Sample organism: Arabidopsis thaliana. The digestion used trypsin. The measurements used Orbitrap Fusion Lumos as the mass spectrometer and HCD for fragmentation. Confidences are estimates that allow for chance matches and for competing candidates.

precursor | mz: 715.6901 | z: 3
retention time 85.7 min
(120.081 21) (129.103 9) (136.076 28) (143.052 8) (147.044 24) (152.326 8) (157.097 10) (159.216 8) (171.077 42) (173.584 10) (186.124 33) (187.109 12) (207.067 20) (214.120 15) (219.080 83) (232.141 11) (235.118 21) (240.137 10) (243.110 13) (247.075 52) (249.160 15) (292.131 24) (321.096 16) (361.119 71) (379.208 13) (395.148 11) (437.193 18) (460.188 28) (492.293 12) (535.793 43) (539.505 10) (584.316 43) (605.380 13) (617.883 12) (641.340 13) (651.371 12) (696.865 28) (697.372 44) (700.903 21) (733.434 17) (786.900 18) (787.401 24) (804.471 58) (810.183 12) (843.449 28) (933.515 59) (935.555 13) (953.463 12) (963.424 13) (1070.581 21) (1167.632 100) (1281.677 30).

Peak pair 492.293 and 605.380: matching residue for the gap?
For a gap of 113.087, the match is leucine or isoleucine (L/I), with residue mass 113.084.

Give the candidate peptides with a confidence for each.
DMNVLYQNPHEAQLLFGR (confidence 0.99)

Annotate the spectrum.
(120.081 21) [F immonium] (129.103 9) [unknown] (136.076 28) [Y immonium] (143.052 8) [unknown] (147.044 24) [unknown] (152.326 8) [unknown] (157.097 10) [unknown] (159.216 8) [unknown] (171.077 42) [unknown] (173.584 10) [unknown] (186.124 33) [internal NV-CO] (187.109 12) [unknown] (207.067 20) [unknown] (214.120 15) [internal NV] (219.080 83) [a2] (232.141 11) [y2] (235.118 21) [internal PH] (240.137 10) [unknown] (243.110 13) [internal QN] (247.075 52) [b2] (249.160 15) [unknown] (292.131 24) [internal YQ] (321.096 16) [unknown] (361.119 71) [b3] (379.208 13) [y3] (395.148 11) [unknown] (437.193 18) [unknown] (460.188 28) [b4] (492.293 12) [y4] (535.793 43) [y9^2] (539.505 10) [unknown] (584.316 43) [y10^2] (605.380 13) [y5] (617.883 12) [unknown] (641.340 13) [y11^2] (651.371 12) [unknown] (696.865 28) [y12-NH3^2] (697.372 44) [y12-NH3^2 iso1] (700.903 21) [unknown] (733.434 17) [y6] (786.900 18) [y13^2] (787.401 24) [y13^2 iso1] (804.471 58) [y7] (810.183 12) [unknown] (843.449 28) [y14^2] (933.515 59) [y8] (935.555 13) [unknown] (953.463 12) [unknown] (963.424 13) [unknown] (1070.581 21) [y9] (1167.632 100) [y10] (1281.677 30) [y11].

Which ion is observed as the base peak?
The ion y10 gives the peak at m/z 1167.632; it corresponds to the last 10 residues (PHEAQLLFGR), charge 1+.